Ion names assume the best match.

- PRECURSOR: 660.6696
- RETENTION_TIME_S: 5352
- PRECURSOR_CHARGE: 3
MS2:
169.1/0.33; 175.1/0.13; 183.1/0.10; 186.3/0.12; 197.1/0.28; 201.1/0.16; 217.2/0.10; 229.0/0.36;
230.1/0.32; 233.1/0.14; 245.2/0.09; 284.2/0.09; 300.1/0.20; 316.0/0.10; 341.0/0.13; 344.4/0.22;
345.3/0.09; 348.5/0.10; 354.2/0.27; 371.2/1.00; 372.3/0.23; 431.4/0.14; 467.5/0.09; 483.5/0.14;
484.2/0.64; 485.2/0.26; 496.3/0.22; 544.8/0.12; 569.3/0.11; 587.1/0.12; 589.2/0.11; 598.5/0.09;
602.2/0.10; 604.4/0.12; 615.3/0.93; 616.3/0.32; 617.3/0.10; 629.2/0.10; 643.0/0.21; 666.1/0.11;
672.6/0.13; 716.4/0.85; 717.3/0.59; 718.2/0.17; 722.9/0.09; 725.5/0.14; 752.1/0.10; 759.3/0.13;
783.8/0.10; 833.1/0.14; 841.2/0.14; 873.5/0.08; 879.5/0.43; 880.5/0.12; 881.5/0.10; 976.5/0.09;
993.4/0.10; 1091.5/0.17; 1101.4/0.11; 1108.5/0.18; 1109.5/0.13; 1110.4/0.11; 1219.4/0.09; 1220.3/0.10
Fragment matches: {"371.2": "y3", "615.3": "y5", "716.4": "y6", "484.2": "y4", "879.5": "y7", "229.0": "b2", "616.3": "y5 isotope", "485.2": "y4 isotope", "372.3": "y3 isotope", "496.3": "b5", "300.1": "b3", "1108.5": "y9", "1091.5": "y9-NH3", "201.1": "a2", "841.2": "y14++", "1109.5": "y9 isotope", "175.1": "y1", "880.5": "y7 isotope", "1101.4": "b10", "993.4": "y8", "976.5": "y8-NH3"}
Interpretation: LDAPVFTQDNYTMLPVR
Estimated probability: 99%
Mods: none
Elemental formula: C89H138N22O27S
Calculated monoisotopic mass: 1978.9822 Da
Precursor error: +2.4 ppm
Share of listed intensity explained: 52%
Bond coverage: 11 of 16
Protein match: Copper amine oxidase domain protein (HMPREF0389_01225, D6GSY8)
Protein positions: 601-617
Order taken from the database: L1-D2, P4-V5, F6-Q8, P15-V16

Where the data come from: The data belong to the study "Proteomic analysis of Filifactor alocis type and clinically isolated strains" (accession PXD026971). The sample was obtained from Filifactor alocis. Sample conditions: material: cells; medium: fastidious anaerobe agar; time: 3 days; extract: tryptic digest (PreOmics iST). Peptides were generated by digestion with trypsin. Setup: Orbitrap Fusion, HCD. Low-resolution MS/MS; allow 0.5 m/z on fragment masses.